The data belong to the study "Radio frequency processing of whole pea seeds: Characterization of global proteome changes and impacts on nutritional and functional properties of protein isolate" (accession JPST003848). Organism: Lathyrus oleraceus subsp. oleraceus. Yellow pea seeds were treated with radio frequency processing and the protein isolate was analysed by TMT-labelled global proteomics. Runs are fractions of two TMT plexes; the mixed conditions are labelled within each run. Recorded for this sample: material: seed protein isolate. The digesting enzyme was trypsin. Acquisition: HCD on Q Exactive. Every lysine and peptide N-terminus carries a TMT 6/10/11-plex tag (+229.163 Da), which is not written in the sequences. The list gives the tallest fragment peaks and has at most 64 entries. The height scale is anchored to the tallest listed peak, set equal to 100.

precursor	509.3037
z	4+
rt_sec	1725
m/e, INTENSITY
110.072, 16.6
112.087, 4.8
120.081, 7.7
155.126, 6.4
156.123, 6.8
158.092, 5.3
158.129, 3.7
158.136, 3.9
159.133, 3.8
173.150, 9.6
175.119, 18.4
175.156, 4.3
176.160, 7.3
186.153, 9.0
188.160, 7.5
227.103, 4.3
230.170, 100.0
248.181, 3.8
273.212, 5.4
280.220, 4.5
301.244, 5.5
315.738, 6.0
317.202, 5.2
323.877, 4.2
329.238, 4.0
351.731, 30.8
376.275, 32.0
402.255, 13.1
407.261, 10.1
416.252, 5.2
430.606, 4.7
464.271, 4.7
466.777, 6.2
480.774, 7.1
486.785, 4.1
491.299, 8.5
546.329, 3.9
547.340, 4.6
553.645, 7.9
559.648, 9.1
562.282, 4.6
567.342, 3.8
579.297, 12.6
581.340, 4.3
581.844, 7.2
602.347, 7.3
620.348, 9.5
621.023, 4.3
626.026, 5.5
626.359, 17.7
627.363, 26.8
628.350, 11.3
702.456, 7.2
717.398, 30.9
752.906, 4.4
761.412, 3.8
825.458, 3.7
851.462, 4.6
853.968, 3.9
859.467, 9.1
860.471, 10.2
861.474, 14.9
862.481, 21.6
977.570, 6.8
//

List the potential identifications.
KDEEKPEDK
How sure: 0.99
Lower-ranked matches: none found

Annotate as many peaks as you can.
230.17 whole tag
376.28 y1
717.40 y4
351.73 b2^2
620.35 y3
491.30 y2
553.65 b8^3
602.35 y6^2
702.46 b2
480.77 b4^2
416.25 b3^2

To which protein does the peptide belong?
Ran-binding protein 1 c (KIW84_012648, A0A9D5BI24, Pisum sativum), residues 191 to 199.

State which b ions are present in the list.
b2, b3, b4 and b8.

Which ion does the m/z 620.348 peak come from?
That's y3 at m/z 620.348, in other words the last 3 residues (EDK), charge 1+.